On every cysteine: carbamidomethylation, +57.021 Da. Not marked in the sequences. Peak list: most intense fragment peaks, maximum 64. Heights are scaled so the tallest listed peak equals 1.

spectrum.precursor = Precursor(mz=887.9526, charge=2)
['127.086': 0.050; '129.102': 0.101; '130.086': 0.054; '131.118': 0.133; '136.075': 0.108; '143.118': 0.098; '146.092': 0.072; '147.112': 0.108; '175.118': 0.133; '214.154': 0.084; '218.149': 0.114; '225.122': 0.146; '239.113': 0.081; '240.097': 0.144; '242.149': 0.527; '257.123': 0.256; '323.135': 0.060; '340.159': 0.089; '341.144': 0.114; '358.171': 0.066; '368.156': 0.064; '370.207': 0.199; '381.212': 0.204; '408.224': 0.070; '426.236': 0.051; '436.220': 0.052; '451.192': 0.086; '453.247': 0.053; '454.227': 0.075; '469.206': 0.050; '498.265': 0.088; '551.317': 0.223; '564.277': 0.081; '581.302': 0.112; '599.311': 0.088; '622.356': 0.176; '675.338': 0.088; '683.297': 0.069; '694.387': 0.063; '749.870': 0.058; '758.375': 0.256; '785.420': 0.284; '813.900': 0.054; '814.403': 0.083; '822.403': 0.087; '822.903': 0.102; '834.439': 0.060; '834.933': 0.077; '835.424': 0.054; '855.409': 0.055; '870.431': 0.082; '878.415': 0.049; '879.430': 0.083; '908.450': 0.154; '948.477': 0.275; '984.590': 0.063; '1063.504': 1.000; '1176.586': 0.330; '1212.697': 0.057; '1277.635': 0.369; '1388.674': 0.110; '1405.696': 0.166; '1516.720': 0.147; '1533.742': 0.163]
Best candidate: IQQQTIN(+0.98)YYAGLYAK 99%
Mods: deamidation on N7 | Formula: C82H123N19O25 | Mass error: -1.7 ppm | Bond coverage: 12 of 14 | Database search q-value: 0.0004
Labelled peaks: 129.102 [y1-H2O+], 130.086 [y1-NH3+], 136.075 [imm(Y)], 147.112 [y1+], 214.154 [a2+], 218.149 [y2+], 225.122 [b2-NH3+], 242.149 [b2+], 257.123 [internal QQ], 340.159 [internal QQT-H2O], 358.171 [internal QQT], 370.207 [b3+], 381.212 [y3+], 498.265 [b4+], 551.317 [y5+], 581.302 [b5-H2O+], 599.311 [b5+], 622.356 [y6+], 694.387 [b6-H2O+], 758.375 [y13-H2O++], 785.420 [y7+], 822.403 [y14-H2O++], 822.903 [y14-H2O++ isotope], 879.430 [prec-NH3++], 948.477 [y8+], 1063.504 [y9+], 1176.586 [y10+], 1277.635 [y11+], 1388.674 [y12-NH3+], 1405.696 [y12+], 1516.720 [y13-NH3+], 1533.742 [y13+]

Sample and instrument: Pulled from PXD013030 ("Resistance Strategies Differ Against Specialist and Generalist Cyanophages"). Sample details: organism: Synechococcus; treatment: cyanophage infection. Peptides were produced with trypsin as the protease. Data were collected with HCD fragmentation on Q Exactive.